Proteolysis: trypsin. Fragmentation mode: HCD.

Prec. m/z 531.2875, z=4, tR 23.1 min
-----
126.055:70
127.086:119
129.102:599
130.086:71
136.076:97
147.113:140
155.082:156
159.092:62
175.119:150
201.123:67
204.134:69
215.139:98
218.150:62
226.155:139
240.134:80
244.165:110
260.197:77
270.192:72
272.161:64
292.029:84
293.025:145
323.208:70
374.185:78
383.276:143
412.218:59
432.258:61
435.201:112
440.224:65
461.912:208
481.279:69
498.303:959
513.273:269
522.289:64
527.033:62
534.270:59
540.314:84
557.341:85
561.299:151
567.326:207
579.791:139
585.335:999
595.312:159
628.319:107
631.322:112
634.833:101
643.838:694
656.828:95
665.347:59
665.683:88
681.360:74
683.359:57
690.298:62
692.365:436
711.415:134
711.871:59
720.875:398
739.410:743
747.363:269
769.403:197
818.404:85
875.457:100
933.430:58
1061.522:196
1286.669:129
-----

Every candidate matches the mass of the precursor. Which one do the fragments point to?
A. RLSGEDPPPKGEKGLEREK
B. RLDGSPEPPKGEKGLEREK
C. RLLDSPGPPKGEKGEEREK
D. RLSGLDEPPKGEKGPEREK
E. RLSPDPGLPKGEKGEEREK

C fits best.

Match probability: 0.99
Fragment ions: b2-NH3++ (127.086), y1-H2O (129.102), y1-NH3 (130.086), y1 (147.113), internal-PG (155.082), internal-PK (226.155), b2 (270.192), internal-PPK (323.208), y6++ (374.185), b3 (383.276), internal-PKGE (412.218), y3 (432.258), y12+++ (461.912), b4-NH3 (481.279), b4 (498.303), y14+++ (513.273), parent-NH3++++ (527.033), internal-PKGEK (540.314), a5 (557.341), y4 (561.299), b5-H2O (567.326), b5 (585.335), y10++ (595.312), y11-H2O++ (634.833), y11++ (643.838), y12-H2O++ (683.359), y12++ (692.365), a7 (711.415), y13-H2O++ (711.871), y13++ (720.875), b7 (739.410), y6 (747.363), y14++ (769.403), y7 (875.457), y9 (1061.522), y11 (1286.669)